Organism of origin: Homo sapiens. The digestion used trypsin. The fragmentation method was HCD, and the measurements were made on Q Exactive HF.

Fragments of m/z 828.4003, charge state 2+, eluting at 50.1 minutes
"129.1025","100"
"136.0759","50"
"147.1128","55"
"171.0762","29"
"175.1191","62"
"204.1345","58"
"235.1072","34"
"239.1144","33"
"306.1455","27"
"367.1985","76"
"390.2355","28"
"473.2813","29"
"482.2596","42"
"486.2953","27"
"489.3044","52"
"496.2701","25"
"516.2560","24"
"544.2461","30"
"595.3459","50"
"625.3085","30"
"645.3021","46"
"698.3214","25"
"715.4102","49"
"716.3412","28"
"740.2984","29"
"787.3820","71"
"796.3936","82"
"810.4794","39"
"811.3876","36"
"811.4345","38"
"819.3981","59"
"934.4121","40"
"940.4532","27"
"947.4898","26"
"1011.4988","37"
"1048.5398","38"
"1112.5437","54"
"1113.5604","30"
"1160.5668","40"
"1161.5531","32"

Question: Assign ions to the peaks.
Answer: y1 = 147.11, y2 = 204.13, y3 = 367.20, y8 = 940.45, y9 = 1011.50, y10 = 1112.54, y11++ = 625.31, b2 = 235.11, b3 = 306.15, b5 = 544.25, b6 = 645.30, b7 = 716.34, b8 = 787.38, b9 = 934.41, b11 = 1161.55, y1-H2O = 129.10, y10-CH4SO = 1048.54, b7-H2O = 698.32, a5 = 516.26, precursor-CH4SO++ = 796.39, precursor-H2O++ = 819.40, internal TH = 239.11, immonium Y = 136.08

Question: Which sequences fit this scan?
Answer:
#1 SFATHTAAM[Oxidation]VQQYGK	0.99

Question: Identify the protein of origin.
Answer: Nuclear receptor coactivator 7 (NCOA7, Q8NI08), residues 670 to 684.

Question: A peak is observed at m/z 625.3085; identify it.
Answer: m/z 625.3085 represents y11++, namely the last 11 residues (HTAAMVQQYGK), charge 2+.

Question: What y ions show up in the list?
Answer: y1, y2, y3, y8, y9, y10 and y11.

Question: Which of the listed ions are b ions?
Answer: b2, b3, b5, b6, b7, b8, b9 and b11.